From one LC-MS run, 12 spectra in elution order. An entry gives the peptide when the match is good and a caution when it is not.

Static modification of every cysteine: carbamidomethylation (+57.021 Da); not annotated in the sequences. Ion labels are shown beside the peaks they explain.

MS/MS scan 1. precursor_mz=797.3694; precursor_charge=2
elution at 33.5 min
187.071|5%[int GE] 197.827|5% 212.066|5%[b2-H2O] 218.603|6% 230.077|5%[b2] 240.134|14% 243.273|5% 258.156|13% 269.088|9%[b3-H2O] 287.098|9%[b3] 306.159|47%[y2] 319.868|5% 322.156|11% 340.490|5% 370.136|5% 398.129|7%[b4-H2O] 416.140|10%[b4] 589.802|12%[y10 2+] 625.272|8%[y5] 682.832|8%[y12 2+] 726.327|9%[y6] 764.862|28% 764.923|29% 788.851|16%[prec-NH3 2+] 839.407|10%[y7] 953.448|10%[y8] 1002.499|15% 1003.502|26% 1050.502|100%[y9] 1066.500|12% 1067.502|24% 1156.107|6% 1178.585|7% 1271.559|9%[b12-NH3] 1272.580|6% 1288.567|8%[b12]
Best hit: NN[Deamidated]GEKPNITGFDMR
Match probability: 90%
Could also be: N[Deamidated]NGEKPNITGFDMR (10%)

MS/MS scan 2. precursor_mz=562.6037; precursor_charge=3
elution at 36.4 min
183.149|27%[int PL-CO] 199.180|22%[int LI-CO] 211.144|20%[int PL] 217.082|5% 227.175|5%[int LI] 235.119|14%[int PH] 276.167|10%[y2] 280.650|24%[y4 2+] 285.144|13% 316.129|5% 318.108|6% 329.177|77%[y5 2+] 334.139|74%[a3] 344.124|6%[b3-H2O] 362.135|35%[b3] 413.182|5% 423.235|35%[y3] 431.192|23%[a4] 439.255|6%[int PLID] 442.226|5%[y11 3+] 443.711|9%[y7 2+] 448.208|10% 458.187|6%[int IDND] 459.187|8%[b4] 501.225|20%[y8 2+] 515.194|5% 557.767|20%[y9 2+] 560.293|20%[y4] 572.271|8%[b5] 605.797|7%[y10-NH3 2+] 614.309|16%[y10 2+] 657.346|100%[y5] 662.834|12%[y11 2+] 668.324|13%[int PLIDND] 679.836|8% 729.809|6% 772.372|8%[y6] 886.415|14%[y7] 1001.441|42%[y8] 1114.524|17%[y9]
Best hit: T[Dehydrated]DYPLIDNDPHFTR
Match probability: 50%
Could also be: TD[Dehydrated]YPLIDNDPHFTR (30%)

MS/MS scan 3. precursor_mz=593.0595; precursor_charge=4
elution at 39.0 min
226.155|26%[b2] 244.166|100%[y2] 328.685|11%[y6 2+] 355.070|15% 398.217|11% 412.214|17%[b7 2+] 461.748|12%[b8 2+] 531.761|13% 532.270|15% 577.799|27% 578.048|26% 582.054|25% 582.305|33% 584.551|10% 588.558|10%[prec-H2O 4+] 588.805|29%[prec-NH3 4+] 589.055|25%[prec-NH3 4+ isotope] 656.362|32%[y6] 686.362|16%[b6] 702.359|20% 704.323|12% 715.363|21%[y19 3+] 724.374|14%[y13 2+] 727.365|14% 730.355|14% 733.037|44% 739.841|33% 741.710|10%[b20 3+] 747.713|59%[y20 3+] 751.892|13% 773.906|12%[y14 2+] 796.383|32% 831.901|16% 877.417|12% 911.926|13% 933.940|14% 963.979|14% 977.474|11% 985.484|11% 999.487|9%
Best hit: KPAFNQHVLLDTTPLPDSIPK + a calcium ion in place of two protons (+37.947 Da) (site open)
Match probability: 40%

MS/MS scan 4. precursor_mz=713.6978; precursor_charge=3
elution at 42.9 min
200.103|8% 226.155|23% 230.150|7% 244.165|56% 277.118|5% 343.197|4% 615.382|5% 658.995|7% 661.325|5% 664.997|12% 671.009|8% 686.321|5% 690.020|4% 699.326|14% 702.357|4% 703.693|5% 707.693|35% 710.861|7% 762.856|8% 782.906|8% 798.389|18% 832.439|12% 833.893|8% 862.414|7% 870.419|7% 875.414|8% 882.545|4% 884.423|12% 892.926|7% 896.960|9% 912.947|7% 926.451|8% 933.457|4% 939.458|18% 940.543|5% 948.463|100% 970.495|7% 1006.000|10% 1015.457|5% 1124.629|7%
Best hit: none found

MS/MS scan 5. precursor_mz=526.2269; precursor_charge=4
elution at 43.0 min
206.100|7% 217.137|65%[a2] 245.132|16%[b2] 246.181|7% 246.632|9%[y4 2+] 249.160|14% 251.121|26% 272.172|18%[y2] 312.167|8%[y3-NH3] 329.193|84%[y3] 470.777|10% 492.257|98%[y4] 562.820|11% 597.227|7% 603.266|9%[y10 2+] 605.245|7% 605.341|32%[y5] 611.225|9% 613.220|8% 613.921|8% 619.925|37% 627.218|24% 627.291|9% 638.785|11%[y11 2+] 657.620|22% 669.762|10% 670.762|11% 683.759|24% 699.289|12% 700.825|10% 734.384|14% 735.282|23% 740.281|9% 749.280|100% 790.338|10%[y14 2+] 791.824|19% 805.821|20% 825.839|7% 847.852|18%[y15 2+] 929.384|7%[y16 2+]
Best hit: MLYDDSTAGQTFELYGPR with a calcium ion in place of two protons (+37.947 Da) (unlocalised)
Match probability: 90%

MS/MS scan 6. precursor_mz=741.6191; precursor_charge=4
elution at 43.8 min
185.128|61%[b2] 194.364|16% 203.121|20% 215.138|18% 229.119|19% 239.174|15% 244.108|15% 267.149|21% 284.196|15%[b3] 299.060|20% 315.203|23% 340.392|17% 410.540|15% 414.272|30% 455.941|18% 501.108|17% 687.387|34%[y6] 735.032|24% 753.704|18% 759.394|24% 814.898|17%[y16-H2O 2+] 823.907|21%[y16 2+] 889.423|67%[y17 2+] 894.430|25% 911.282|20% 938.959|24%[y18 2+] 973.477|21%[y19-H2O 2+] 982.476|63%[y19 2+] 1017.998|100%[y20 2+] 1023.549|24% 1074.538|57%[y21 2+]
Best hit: IAVMGSEQLASVMETVGSGKGEN[Deamidated]GGLRER
Match probability: 80%

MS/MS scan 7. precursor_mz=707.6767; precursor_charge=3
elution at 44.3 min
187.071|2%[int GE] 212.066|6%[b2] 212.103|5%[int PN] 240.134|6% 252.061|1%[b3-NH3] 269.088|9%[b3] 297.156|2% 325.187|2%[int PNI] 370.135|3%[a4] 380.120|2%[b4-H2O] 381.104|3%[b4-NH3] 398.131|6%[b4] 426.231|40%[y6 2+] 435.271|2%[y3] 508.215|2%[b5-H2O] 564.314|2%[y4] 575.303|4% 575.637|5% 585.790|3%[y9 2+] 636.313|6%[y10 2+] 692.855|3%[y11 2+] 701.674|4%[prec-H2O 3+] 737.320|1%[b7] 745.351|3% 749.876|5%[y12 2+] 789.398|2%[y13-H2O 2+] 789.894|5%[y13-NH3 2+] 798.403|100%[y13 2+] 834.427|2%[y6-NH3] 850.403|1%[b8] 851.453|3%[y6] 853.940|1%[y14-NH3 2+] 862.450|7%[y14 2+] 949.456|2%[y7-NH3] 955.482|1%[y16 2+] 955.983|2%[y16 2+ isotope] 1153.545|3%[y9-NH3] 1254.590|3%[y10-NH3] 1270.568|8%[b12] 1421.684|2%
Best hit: N[Ammonia-loss]NGEKPNITGFDMREFLR
Match probability: 35%
Could also be: NN[Ammonia-loss]GEKPNITGFDMREFLR (35%)

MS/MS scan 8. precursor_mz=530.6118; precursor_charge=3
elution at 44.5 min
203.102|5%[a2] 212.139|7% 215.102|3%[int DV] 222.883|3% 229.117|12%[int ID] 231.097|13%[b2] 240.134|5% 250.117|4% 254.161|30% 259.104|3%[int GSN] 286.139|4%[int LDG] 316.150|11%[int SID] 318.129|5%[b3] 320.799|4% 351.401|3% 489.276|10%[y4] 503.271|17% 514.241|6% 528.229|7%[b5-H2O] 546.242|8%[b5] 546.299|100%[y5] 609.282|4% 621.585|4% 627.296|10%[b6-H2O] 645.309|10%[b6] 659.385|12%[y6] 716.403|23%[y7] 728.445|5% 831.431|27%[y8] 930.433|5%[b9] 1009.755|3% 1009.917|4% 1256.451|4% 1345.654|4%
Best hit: TESIDVLDGLGSNIR via the M+1 peak
Match probability: 99%

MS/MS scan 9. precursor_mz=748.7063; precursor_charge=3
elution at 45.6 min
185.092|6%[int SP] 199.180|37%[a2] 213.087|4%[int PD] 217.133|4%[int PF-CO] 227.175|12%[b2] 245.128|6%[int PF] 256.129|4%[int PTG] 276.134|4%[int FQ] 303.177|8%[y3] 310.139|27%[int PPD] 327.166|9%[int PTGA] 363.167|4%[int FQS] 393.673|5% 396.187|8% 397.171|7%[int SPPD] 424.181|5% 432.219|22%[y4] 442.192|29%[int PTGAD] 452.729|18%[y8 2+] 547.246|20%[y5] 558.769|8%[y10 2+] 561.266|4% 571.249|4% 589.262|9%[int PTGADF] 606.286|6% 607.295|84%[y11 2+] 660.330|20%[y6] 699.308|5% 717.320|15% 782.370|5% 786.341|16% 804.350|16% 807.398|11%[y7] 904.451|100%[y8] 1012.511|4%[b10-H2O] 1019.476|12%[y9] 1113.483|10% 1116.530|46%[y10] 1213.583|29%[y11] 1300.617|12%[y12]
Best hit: LIPTGADFQSPPDPFIDEGAR via the M+1 peak
Match probability: 99%

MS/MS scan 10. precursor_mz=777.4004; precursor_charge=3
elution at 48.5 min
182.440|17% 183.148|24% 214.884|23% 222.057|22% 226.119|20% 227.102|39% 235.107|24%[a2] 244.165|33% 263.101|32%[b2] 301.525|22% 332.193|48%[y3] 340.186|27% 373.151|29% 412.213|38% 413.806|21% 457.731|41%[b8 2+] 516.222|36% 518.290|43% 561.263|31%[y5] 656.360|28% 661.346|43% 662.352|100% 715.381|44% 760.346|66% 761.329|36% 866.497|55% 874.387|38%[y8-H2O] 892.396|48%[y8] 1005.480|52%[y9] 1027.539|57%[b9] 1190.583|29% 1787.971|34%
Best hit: FDTDKLPPILNALETTNN[Deamidated]GQK
Match probability: 85%

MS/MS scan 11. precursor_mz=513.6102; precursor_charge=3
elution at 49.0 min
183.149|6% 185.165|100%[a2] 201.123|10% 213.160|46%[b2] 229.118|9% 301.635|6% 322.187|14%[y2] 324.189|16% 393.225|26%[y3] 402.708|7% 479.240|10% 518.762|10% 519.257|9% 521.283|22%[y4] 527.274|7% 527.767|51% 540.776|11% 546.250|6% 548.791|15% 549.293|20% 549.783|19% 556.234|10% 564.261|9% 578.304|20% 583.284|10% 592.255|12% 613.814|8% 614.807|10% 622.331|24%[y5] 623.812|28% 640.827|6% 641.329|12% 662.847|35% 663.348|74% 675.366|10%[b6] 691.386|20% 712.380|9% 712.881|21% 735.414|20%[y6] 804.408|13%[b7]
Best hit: IVVEPLELTQAFR with an aluminium ion in place of three protons (+23.958 Da) (unlocalised)
Match probability: 90%

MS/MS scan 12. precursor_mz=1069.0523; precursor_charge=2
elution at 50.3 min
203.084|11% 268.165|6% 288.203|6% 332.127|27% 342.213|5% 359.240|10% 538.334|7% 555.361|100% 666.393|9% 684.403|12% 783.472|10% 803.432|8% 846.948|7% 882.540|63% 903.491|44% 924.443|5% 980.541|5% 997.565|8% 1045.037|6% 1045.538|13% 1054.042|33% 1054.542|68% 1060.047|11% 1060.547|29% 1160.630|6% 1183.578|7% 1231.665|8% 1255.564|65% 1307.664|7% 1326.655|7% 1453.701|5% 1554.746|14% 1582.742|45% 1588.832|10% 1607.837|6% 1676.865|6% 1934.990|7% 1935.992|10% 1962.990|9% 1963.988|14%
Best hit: unknown

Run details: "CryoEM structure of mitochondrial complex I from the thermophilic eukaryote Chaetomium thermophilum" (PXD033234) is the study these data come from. Sample species: Thermochaetoides thermophila. Mitochondrial complex I was purified from the thermophilic fungus Chaetomium thermophilum for a cryo-EM structure study. A single proteomic run checks the protein composition of the purified complex. Conditions of this sample: material: purified mitochondrial complex I. Protease for the digest: trypsin. The instrument was Orbitrap Fusion Lumos, and the fragmentation method was HCD.